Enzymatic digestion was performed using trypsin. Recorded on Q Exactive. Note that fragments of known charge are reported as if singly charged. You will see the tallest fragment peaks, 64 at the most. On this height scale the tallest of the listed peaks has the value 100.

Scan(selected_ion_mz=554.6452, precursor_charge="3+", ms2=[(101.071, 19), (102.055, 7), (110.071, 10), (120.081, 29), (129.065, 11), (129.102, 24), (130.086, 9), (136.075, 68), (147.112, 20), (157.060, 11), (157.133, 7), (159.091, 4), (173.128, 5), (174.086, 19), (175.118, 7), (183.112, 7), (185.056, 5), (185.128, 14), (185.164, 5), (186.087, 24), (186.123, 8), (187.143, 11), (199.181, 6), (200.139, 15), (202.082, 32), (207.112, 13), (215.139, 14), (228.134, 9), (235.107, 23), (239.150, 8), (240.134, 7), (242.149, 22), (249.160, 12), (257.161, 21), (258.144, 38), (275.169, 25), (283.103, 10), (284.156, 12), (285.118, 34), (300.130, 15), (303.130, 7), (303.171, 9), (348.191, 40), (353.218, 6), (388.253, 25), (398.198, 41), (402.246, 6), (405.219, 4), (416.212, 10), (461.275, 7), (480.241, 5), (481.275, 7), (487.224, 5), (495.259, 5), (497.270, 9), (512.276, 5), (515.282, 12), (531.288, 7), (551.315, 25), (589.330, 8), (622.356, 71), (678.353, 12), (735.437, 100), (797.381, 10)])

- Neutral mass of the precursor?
  Multiplying (m/z − 1.00728) by 3 gives a neutral mass of 1660.914 Da.

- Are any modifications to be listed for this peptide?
  No, there is none to report.

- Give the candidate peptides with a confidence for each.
  NSTLVGQNIIAYLQK (99%)

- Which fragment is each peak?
  147.112 → y1 +K
275.169 → y2 +Q
388.253 → y3 +L
551.315 → y4 +Y
622.356 → y5 +A
735.437 → y6 +I
202.082 → b2 +NS
303.130 → b3 +T
416.212 → b4 +L
515.282 → b5 +V
129.102 → y1-H2O
130.086 → y1-NH3
257.161 → y2-H2O
258.144 → y2-NH3
303.171 → y5-NH3²⁺
185.056 → b2-NH3
285.118 → b3-H2O
398.198 → b4-H2O
497.270 → b5-H2O
797.381 → b8-NH3
174.086 → a2
157.133 → IA-CO internal
185.128 → IA internal
186.087 → GQ internal
187.143 → TL-CO internal
200.139 → NI-CO internal
207.112 → AY-CO internal
215.139 → TL internal
228.134 → NI internal
235.107 → AY internal
242.149 → LQ internal
300.130 → GQN internal
348.191 → IAY internal
461.275 → IIAY internal
101.071 → Q immonium
136.075 → Y immonium

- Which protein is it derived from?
  Coatomer subunit alpha (DASC09_006760, A0AAV5QF46, Saccharomycopsis crataegensis), residues 632 to 646.

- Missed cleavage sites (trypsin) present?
  Zero missed sites.

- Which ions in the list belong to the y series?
  y1, y2, y3, y4, y5 and y6.